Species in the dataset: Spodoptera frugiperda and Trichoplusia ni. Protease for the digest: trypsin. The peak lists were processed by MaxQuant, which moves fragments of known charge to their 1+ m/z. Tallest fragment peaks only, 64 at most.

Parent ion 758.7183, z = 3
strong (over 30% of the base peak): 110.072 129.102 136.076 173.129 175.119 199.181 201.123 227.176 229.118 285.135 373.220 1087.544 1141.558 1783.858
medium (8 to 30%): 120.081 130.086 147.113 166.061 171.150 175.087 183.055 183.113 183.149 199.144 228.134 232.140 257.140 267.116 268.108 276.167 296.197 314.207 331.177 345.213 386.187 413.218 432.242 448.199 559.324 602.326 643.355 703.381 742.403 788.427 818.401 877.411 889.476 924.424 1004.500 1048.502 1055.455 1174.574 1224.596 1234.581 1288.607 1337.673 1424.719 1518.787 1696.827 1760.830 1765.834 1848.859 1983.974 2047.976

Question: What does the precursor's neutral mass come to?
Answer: M = (m/z − 1.00728) × 3 = 2273.133 Da.

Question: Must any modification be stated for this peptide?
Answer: Yes, this peptide has oxidation on M11.

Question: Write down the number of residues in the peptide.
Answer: It contains 21 residues.

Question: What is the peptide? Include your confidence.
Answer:
1. LLSLSGNTSLM[+15.9949]HDTSVTQPTR | 0.99

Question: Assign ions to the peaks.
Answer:
immonium H: 110.072
y1: 175.119
a2: 199.181
b2: 227.176
y2: 276.167
b3-H2O: 296.197
b3: 314.207
y3: 373.220
y5: 602.326
y7: 788.427
y8: 889.476
y17++: 924.424
y9: 1004.500
y10: 1141.558
y11-CH4SO: 1224.596
y11: 1288.607
y12-CH4SO: 1337.673
y13-CH4SO: 1424.719
y16-CH4SO: 1696.827
y16: 1760.830
y17-CH4SO: 1783.858
y19-CH4SO: 1983.974
y19: 2047.976

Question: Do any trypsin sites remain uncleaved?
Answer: No site was missed.

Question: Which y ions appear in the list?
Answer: y1, y2, y3, y5, y7, y8, y9, y10, y11, y16, y17 and y19.

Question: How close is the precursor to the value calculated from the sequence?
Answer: m/z calculated: 758.7180. Resulting error: +0.4 ppm.

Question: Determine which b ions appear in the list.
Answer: b2 and b3.